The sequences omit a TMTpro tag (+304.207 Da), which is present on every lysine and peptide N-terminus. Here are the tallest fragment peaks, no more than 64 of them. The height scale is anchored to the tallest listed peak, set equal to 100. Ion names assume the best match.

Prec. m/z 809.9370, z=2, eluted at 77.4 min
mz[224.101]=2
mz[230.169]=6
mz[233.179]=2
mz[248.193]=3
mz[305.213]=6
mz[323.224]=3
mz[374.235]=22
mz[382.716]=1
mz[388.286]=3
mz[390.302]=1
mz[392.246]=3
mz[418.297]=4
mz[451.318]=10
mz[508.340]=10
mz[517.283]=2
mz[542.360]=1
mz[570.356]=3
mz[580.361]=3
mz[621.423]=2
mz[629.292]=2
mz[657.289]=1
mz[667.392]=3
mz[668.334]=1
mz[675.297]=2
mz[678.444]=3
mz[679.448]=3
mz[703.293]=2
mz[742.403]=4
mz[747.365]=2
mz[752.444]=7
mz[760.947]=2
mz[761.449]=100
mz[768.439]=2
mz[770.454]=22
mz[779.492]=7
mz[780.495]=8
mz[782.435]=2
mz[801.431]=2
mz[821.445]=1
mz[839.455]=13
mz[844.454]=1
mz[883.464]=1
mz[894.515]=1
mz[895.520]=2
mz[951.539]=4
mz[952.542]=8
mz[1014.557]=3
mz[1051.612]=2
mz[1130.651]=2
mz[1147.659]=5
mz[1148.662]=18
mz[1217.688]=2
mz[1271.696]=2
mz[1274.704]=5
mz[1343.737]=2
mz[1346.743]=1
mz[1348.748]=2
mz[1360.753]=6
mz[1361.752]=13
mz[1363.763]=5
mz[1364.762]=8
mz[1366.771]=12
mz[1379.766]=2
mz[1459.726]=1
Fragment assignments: 451.318 (y1 +K) | 508.340 (y2 +G) | 621.423 (y3 +L) | 678.444 (y4 +G) | 779.492 (y5 +T) | 894.515 (y6 +D) | 951.539 (y7 +G) | 1147.659 (y9 +PV) | 668.334 (b3 +S(+79.97)PV) | 570.356 (b3-H3PO4) | 742.403 (b5-H3PO4) | 760.947 (precursor-H3PO4²⁺) | 305.213 (intact tag)
Interpretation: S(+79.97)PVGDTGLGK
How sure: 90%
Mods: phosphorylation on S1
Formula: C55[13C]14H118N13[15N]4O24P
Calculated monoisotopic mass: 1617.8624 Da
Intensity explained: 15%
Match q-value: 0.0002
Observed mass: 1617.859 Da

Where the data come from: The sample: fraction: 1. The peptides come from proteins digested with trypsin. Fragmented by HCD.